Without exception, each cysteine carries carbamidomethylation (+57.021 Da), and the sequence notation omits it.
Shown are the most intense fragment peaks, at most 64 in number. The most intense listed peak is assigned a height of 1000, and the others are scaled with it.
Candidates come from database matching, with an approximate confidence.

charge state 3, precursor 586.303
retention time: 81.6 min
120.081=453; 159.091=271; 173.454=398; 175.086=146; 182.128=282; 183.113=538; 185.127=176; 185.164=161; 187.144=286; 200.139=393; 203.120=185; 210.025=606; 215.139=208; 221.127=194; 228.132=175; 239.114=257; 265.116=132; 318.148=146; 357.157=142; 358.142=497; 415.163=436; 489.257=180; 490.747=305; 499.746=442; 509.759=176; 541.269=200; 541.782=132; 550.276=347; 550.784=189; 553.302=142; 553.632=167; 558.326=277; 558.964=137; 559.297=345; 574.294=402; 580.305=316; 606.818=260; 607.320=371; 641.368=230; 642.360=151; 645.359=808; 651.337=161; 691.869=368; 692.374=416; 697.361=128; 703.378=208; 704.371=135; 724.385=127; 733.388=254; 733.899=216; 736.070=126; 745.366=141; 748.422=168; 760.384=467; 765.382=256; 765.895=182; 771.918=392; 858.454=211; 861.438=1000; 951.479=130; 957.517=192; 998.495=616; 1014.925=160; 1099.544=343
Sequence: QVM[+15.9949]GLITHTDSPYIR[+10.0083] - 0.99
Share of listed intensity explained: 54%
Bonds covered: 10 of 14
Source protein: Pre-mRNA-splicing factor 38B (PRPF38B, Q5VTL8)
Organism: Homo sapiens
Observed mass: 1755.887 Da
Residues whose order the peaks leave open: Q1-V2, G4-L5, P12-I14
Annotated peaks:
- y7, 861.438
- y5, 645.359
- y8, 998.495
- b3-17, 358.142
- y6, 760.384
- y8^2, 499.746
- b4-17, 415.163
- y12^2 M+1, 692.374
- a2, 200.139
- y10^2 M+1, 607.320
- y12^2, 691.869
- y9^2, 550.276
- y9, 1099.544
- precursor-18^3, 580.305
- b9-17^2, 490.747
- internal-IT-28, 187.144
- y4, 558.326
- y10^2, 606.818
- internal-TH, 239.114
- y13^2, 765.382
- y13-64^2, 733.388
- internal-IT, 215.139
- y9-18^2, 541.269
- y1, 185.127
- b2, 228.132
- internal-M[+15.9949]GL, 318.148
- b3-18, 357.157

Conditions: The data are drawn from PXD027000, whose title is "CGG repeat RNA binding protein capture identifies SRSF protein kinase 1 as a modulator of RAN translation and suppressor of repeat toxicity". Organism of origin: Homo sapiens. Sample details: strain: HEK293T; material: cells; extract: FLAG pull-down of PP7-tagged RNA. Protein cleavage by trypsin. Peptides were fragmented with HCD and the spectra were recorded on Orbitrap Fusion.